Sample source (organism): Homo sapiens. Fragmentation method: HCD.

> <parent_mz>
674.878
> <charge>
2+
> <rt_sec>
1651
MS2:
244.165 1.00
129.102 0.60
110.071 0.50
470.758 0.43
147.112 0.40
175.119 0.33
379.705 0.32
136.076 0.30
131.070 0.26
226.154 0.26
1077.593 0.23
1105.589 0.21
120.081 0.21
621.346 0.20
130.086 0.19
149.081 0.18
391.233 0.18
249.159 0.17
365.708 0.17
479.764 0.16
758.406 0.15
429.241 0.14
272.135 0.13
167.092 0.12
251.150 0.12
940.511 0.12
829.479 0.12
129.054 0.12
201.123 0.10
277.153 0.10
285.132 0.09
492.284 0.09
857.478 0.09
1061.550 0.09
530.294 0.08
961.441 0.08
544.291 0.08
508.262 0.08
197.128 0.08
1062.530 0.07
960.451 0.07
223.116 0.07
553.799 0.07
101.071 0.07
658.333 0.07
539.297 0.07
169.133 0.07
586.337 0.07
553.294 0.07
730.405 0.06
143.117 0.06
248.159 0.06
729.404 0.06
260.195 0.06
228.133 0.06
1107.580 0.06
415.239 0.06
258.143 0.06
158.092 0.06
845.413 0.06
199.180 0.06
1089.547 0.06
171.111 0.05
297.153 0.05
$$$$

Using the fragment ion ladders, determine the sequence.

The precursor is at m/z 674.878, its charge is 2+, and its neutral mass is 1347.741 Da.

y ladder, read from the C-terminal end, beginning with water plus a proton (19.018):
y1 147.112: +128.094 = K
y2 244.165: +97.053 = P
y3 391.233: +147.068 = F
y4 492.284: +101.051 = T
What remains between the final y ion and the whole peptide (MH+)? 856.46 = a gap (residues unknown)

b series, N-terminal residue first, counted from a proton (1.007):
b2 272.135: +271.128 = maybe D + R; order not shown
b4 508.262: +236.127 = maybe H + V; order not shown
b5 621.346: +113.084 = L/I
b6 758.406: +137.060 = H
b7 857.478: +99.072 = V
b9 1105.589: +248.111 = maybe F + T; order not shown
The whole peptide (MH+ - H2O) lies 225.15 above the last b ion, matching maybe K + P; order not shown

The steps fix [271.128][236.127]LHVTFPK, where a mass stands for residues that they leave open. I and L are not distinguished.

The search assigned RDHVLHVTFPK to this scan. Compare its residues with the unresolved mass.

271.128: RD, 271.128 by calculation
236.127: HV, 236.127 by calculation
Peptide mass: 1347.741 Da (calculated).

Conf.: 99%
Assignments: 147.112 y1+; 244.165 y2+; 391.233 y3+; 492.284 y4+; 272.135 b2+; 508.262 b4+; 621.346 b5+; 758.406 b6+; 379.705 b6++; 857.478 b7+; 429.241 b7++; 479.764 b8++; 1105.589 b9+; 553.294 b9++; 129.102 y1-H2O+; 130.086 y1-NH3+; 226.154 y2-H2O+; 940.511 b8-H2O+; 470.758 b8-H2O++; 544.291 b9-H2O++; 829.479 a7+; 1077.593 a9+; 201.123 internal VT; 251.150 internal LH; 110.071 imm. H; 120.081 imm. F; 553.799 b9++ isotope